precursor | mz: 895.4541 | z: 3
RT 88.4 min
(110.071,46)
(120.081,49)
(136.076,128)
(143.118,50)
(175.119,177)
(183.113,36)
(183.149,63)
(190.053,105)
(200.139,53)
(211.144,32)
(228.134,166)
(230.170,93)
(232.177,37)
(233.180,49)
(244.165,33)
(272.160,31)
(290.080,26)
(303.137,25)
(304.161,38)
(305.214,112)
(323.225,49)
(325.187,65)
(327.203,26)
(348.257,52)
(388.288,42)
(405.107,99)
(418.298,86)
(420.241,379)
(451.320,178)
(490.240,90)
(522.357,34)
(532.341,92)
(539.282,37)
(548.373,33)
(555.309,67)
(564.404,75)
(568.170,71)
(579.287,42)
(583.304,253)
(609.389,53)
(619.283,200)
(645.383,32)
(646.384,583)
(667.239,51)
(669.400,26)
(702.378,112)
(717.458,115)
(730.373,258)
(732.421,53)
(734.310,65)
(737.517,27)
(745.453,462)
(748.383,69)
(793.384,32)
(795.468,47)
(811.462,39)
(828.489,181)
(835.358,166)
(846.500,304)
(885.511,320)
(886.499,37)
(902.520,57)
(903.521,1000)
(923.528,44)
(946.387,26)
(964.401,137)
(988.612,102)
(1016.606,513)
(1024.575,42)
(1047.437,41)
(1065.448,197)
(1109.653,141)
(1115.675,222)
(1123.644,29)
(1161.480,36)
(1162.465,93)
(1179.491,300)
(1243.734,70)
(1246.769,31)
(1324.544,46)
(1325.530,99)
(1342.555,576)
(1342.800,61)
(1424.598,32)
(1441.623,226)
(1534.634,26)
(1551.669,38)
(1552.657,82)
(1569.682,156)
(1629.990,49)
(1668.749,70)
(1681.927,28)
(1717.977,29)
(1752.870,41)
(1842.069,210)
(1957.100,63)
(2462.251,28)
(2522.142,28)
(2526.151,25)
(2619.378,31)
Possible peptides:
* [+304.2071]-LNNVTGIVQVYNTETDEWER | confident
Modifications: a TMTpro tag on the N-terminus; Chemical formula: C111[13C]7H183N29[15N]2O40; Calculated mass: 2683.3414 Da; Cleavages seen: 19 of 19; Source protein: Kelch-like family member 26 (Klhl26, A0ABK0LIM8); Organism: Rattus norvegicus; Neutral mass: 2683.340 Da; Stretches of unproven order: none
Annotated peaks: imm. Y 136.076 | y1 175.119 | internal VQ-CO 200.139 | internal VQ 228.134 | internal TGI 272.160 | y2 304.161 | whole tag 305.214 | internal VQV 327.203 | b1 418.298 | y3 490.240 | b2 532.341 | y4 619.283 | b3 646.384 | a4 717.458 | y5 734.310 | b4 745.453 | b5-H2O 828.489 | y6 835.358 | b5 846.500 | b6-H2O 885.511 | b6-NH3 886.499 | b6 903.521 | y7-H2O 946.387 | y7 964.401 | a7 988.612 | b7 1016.606 | y8-H2O 1047.437 | y8 1065.448 | b8 1115.675 | y9-H2O 1161.480 | y9-NH3 1162.465 | y9 1179.491 | b9 1243.734 | y10-H2O 1324.544 | y10-NH3 1325.530 | y10 1342.555 | b10 1342.800 | y11-NH3 1424.598 | y11 1441.623 | y12-H2O 1551.669 | y12-NH3 1552.657 | y12 1569.682 | y13 1668.749

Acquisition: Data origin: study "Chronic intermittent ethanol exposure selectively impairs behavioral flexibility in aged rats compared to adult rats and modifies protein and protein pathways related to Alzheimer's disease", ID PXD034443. The sample comes from Rattus norvegicus. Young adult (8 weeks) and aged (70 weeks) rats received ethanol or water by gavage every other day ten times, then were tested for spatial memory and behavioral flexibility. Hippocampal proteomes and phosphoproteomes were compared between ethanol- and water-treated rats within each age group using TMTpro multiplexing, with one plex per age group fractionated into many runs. Conditions of this sample: material: hippocampus; time: aged (70 weeks old at start); tmt mix: ethanol gavage and water gavage rats; fraction: 24. Peptides were produced with trypsin as the protease. The measurements were made on Q Exactive HF.